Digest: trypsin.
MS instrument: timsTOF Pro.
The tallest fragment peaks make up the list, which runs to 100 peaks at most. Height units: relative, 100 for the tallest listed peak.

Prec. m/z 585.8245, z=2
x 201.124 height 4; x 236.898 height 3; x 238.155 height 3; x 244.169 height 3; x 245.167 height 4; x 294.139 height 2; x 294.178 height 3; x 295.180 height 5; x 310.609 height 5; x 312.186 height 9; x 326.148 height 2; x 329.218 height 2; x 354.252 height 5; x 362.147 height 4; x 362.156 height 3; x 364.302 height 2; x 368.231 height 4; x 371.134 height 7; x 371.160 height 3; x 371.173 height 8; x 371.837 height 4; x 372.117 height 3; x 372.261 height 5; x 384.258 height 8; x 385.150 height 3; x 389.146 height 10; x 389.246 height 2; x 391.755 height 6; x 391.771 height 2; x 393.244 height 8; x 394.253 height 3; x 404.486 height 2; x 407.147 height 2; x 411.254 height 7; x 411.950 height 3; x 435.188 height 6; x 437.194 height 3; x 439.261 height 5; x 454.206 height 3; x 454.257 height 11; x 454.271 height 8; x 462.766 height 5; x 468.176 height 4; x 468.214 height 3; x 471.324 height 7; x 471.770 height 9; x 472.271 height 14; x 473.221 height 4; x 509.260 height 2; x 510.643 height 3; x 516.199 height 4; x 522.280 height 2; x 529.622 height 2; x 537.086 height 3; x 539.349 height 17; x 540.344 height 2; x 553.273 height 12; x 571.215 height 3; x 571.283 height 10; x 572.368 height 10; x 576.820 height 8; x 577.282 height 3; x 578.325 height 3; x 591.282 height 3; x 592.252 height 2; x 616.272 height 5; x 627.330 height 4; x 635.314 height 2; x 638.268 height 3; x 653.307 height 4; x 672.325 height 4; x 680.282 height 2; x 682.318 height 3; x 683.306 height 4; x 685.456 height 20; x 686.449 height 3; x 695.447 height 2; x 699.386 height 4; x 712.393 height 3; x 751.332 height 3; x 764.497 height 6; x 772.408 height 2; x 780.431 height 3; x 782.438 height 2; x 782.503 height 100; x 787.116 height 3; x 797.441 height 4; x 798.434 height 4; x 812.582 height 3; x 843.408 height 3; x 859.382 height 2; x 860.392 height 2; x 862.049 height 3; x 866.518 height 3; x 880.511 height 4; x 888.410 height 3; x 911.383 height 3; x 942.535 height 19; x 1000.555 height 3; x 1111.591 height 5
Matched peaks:
201.124,a2
294.178,internal-PLT-H2O
312.186,internal-PLT
329.218,internal-TVK
371.134,b3-H2O
371.173,internal-C(cam)PL
372.261,y3
389.146,b3
391.755,y7++
411.254,internal-PLTV
462.766,y8-H2O++
471.324,y4
471.770,y8++
539.349,internal-PLTVK
572.368,y5
576.820,precursor-H2O++
682.318,b6-H2O
685.456,y6
764.497,y7-H2O
782.503,y7
942.535,y8
ID: EVC(cam)PLTVKPK
Probability: 99%
Could also be: none close
Mods: carbamidomethylation on C3 | Chemical formula: C52H91N13O15S | Mass error: -11.4 ppm | Backbone bonds with an ion: 6 of 9 | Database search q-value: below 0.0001 | Residues whose order the peaks leave open: E1-V2, K8-K10